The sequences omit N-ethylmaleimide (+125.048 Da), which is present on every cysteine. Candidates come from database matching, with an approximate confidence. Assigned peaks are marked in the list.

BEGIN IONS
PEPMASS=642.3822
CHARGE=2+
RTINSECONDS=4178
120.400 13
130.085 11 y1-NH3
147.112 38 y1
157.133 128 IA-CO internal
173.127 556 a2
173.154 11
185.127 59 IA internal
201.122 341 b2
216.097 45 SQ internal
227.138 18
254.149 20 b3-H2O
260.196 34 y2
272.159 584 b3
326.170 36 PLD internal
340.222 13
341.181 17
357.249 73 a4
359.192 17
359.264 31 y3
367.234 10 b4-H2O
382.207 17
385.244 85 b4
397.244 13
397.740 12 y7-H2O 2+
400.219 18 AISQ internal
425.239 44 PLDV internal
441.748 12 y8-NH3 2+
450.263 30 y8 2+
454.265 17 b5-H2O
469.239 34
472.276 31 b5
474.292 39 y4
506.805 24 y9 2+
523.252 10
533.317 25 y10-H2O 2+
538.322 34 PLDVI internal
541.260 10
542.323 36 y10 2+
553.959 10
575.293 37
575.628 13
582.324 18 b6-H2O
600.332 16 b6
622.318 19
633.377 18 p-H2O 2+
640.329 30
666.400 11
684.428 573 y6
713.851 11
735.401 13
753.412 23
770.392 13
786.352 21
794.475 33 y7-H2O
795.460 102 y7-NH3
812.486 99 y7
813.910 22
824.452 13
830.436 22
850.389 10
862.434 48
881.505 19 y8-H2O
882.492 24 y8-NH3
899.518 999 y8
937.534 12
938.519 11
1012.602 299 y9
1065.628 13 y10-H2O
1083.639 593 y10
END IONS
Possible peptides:
  SIAISQPLDVIK | 99%
Mods: none
Formula: C58H102N14O18
Calculated monoisotopic mass: 1282.7497 Da
Explained intensity: 91%
Precursor neutral mass: 1282.750 Da
Peptide ends: one end was not made by the enzyme

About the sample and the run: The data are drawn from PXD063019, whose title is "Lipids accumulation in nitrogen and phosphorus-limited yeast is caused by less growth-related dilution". The study covers Yarrowia lipolytica and Rhodotorula toruloides. Sample details: strain: IFO0880; material: cells; method: label-free data-dependent acquisition, Orbitrap Fusion Lumos. Digestion protease: trypsin. MS2 fragmentation method: HCD.